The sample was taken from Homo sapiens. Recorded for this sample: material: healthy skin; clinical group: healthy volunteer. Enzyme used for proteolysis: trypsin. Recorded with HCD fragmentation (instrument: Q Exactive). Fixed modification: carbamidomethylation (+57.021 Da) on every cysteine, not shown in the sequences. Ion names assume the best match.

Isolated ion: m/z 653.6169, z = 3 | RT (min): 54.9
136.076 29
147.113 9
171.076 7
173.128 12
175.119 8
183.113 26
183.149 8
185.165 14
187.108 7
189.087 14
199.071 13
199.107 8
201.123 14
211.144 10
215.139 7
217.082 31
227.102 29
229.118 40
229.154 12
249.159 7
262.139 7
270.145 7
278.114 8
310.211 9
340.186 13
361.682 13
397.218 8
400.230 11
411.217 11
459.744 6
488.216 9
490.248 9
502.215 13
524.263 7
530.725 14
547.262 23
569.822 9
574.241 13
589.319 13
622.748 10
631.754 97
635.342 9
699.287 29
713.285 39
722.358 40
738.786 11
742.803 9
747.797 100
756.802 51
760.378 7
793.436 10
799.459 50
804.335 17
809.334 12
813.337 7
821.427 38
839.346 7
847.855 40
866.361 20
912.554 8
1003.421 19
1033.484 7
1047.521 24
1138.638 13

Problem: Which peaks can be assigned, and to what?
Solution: b4 at 547.262, b6 at 809.334, b7 at 866.361, b8 at 1003.421, b8²⁺ at 502.215, b9²⁺ at 530.725, b10²⁺ at 574.241, b11²⁺ at 631.754, b12²⁺ at 713.285, b13²⁺ at 756.802, b14²⁺ at 813.337, y2-H2O at 229.118, b11-H2O²⁺ at 622.748, b13-H2O²⁺ at 747.797, b14-H2O²⁺ at 804.335, b15-H2O²⁺ at 847.855, int(SL-CO) at 173.128, int(SL-H2O) at 183.113, int(SE-CO) at 189.087, int(SE-H2O) at 199.071, int(SL) at 201.123, int(SE) at 217.082, Imm-Y at 136.076

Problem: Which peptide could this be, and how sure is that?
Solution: RFQDMMGHGSDYSLSEV (99%)

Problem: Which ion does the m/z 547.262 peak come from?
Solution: m/z 547.262 corresponds to b4, i.e. the first 4 residues (RFQD), charge 1+.

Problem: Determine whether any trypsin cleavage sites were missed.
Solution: It contains 1, located after R1.